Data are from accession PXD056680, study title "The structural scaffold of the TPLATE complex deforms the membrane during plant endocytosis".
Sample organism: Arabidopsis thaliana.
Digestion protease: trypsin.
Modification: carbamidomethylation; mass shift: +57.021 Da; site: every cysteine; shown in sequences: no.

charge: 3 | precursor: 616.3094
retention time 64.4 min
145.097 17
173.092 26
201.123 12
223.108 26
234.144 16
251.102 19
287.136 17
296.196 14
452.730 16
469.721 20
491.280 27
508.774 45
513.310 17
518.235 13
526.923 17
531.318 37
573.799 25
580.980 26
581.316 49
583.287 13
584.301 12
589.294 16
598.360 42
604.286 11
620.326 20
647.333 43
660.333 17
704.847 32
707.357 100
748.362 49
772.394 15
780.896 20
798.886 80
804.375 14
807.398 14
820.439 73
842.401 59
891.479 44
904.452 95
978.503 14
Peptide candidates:
- TANPSLGNNSALSESGLSK [secure]
Error: -0.3 ppm | Matched intensity: 33% | Bond coverage: 10 of 18 | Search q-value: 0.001 | Measured neutral mass: 1845.906 Da | Order not shown by the fragments: T1-A2, P4-L6, G7-N9, S15-L17, S18-K19
Matched peaks: 145.097 is a2; 173.092 is b2; 234.144 is y2; 287.136 is b3; 491.280 is y5; 584.301 is b6; 620.326 is y6; 707.357 is y7; 772.394 is y16-NH3^2; 780.896 is y16^2; 820.439 is y8; 891.479 is y9; 978.503 is y10